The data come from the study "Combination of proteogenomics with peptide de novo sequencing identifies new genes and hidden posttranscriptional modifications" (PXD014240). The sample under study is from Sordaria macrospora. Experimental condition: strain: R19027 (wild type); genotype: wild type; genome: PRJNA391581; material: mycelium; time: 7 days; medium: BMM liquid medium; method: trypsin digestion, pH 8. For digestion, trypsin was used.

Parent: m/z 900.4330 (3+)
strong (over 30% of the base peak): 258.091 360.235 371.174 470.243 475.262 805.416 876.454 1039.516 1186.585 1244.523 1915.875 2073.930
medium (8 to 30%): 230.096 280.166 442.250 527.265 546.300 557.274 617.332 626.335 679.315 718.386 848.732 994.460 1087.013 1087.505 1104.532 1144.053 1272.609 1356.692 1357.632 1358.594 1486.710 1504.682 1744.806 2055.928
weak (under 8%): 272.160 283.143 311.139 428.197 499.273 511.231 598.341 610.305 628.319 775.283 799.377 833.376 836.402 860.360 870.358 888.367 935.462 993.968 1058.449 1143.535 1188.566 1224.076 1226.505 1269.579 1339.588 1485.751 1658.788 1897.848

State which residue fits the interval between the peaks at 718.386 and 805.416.
The residue mass of serine (S) is 87.032, which matches the gap of 87.030.

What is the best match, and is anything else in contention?
GVPC[Carbamidomethyl]LVSAGNSGDEGIFYASTAAN[Deamidated]GKR, probability 99%

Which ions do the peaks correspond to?
230.096 → internal PC[Carbamidomethyl]-CO
258.091 → internal PC[Carbamidomethyl]
283.143 → internal FY-CO
311.139 → internal FY
360.235 → y3
371.174 → internal PC[Carbamidomethyl]L
470.243 → internal VPC[Carbamidomethyl]L
475.262 → y4
499.273 → a5
527.265 → b5
546.300 → y5
557.274 → internal PC[Carbamidomethyl]LVS
598.341 → a6
617.332 → y6
626.335 → b6
718.386 → y7
805.416 → y8
876.454 → y9
993.968 → y20++
1039.516 → y10
1087.013 → y22++
1087.505 → y22++ iso1
1186.585 → y11
1356.692 → y13
1744.806 → y17
1915.875 → y19
2055.928 → y21-H2O
2073.930 → y21

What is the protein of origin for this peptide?
Minor extracellular protease vpr (SMACR_06677, A0A8S8ZWB8), residues 287 to 313.

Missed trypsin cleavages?
1, on the C-terminal side of K26.

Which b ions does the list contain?
b5 and b6.

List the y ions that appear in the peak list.
y3, y4, y5, y6, y7, y8, y9, y10, y11, y13, y17, y19, y20, y21 and y22.